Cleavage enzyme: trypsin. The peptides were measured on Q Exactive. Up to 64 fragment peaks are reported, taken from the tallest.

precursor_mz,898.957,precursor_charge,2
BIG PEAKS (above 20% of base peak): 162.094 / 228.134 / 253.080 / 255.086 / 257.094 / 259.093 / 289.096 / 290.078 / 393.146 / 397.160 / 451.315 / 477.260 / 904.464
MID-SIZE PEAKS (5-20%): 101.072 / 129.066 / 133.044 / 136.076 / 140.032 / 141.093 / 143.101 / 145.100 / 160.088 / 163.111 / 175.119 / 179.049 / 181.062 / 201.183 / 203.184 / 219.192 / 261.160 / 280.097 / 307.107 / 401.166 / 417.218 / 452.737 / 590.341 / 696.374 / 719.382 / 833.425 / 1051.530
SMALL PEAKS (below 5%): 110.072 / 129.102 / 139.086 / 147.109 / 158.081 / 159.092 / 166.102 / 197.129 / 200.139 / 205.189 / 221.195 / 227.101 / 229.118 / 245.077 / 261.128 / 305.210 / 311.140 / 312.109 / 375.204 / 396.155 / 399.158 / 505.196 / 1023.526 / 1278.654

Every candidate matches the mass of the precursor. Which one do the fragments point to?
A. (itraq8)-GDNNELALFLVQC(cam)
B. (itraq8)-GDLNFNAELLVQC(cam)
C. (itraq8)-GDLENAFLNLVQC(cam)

Answer: C
Match counts for b and y ions: 4 for A, 5 for B and 9 for C.

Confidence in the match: 0.99
Matched peaks: imm. Q 101.072, imm. C(cam) 133.044, y_1 179.049, y_2-H2O 289.096, y_2-NH3 290.078, cleaved tag 305.210, y_2 307.107, b_2 477.260, b_3 590.341, b_4 719.382, b_5 833.425, b_6 904.464, b_7 1051.530, b_9 1278.654